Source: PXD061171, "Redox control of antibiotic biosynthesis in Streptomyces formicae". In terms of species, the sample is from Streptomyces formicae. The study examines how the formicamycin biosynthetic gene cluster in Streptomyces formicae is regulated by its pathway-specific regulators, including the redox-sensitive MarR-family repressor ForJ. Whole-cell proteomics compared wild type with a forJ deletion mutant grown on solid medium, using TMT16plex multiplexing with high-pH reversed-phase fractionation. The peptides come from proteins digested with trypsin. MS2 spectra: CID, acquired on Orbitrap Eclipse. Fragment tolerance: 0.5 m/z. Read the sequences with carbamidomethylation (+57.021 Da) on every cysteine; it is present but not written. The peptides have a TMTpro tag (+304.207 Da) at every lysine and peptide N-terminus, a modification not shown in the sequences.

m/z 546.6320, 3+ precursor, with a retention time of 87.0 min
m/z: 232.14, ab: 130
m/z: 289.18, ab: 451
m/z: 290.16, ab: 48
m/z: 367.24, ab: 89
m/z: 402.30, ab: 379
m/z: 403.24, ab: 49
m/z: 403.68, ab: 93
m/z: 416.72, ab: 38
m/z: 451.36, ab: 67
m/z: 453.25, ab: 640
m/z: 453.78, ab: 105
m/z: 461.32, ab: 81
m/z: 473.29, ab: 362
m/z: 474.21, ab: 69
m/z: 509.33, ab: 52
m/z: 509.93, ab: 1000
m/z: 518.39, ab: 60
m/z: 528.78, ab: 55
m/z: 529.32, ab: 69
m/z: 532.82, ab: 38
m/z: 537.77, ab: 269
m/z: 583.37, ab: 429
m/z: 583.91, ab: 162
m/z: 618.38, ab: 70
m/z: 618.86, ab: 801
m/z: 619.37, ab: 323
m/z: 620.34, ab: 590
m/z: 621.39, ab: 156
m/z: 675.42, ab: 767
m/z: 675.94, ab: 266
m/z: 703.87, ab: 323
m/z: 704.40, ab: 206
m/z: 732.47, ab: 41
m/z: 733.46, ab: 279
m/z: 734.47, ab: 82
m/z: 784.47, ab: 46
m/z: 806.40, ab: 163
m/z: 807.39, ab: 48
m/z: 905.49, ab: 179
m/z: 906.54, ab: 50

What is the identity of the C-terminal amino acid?
Residue: arginine (R).

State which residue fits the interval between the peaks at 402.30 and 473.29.
With a residue mass of 71.04, alanine (A) matches the gap of 70.99.

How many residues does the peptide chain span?
Residue count: 13.

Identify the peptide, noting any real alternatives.
EDADAVLFAIGGR
Confidence: 0.99
Not ruled out: none in contention

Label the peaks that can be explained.
232.14 (y_2), 289.18 (y_3), 367.24 (y_7²⁺), 402.30 (y_4), 403.24 (y_4 isotope), 403.68 (b_5²⁺), 416.72 (y_8²⁺), 453.25 (b_6²⁺), 473.29 (y_5), 474.21 (y_5 isotope), 509.93 (y_10²⁺ or b_7²⁺), 583.37 (b_8²⁺), 618.86 (b_9²⁺), 620.34 (y_6 or b_3), 675.42 (b_10²⁺), 703.87 (b_11²⁺), 732.47 (b_12²⁺), 733.46 (y_7), 734.47 (y_7 isotope), 806.40 (b_5), 807.39 (b_5 isotope), 905.49 (b_6), 906.54 (b_6 isotope)